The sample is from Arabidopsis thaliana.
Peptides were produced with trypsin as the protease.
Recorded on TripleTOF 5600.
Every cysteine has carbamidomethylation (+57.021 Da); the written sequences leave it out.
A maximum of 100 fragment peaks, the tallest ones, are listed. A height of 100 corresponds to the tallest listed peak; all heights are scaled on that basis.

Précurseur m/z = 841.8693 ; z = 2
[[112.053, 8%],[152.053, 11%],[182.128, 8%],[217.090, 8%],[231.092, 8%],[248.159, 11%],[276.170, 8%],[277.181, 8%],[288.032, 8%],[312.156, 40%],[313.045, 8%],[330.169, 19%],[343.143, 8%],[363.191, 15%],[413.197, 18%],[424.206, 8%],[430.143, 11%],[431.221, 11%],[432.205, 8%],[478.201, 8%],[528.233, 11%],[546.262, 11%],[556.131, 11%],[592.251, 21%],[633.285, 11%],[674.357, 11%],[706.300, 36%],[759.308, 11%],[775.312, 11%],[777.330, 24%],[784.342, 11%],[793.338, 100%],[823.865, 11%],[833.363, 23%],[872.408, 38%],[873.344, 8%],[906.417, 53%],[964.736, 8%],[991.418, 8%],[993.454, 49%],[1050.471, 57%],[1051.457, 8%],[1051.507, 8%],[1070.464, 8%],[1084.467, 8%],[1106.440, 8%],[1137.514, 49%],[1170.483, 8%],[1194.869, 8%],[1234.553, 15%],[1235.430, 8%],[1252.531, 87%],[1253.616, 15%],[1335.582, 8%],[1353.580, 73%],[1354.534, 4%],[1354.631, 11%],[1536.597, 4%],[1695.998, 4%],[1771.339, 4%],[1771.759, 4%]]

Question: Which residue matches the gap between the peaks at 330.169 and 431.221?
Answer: That is a gap of 101.052, so it matches threonine (T) (residue mass 101.048).

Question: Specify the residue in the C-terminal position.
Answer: Lysine, K.

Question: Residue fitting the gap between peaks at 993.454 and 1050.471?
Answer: The gap amounts to 57.017; the matching residue is glycine (G) at residue mass 57.021.

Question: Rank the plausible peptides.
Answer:
1) DTITDSGSISNNDDTK [0.99]

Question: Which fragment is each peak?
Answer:
mz,ion
248.159,y2
312.156,b3-H2O
330.169,b3
363.191,y3
413.197,b4-H2O
431.221,b4
528.233,b5-H2O
592.251,y5
633.285,b6
706.300,y6
759.308,b8-H2O
775.312,y7-H2O
777.330,b8
784.342,y15^2+
793.338,y7
833.363,p-NH3^2+
872.408,b9-H2O
906.417,y8
993.454,y9
1050.471,y10
1137.514,y11
1252.531,y12
1335.582,y13-H2O
1353.580,y13

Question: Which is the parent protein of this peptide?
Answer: Probable protein phosphatase 2C 62 (At4g33500, Q93V88), residues 433 to 448; number of other genes with the same peptide: 3.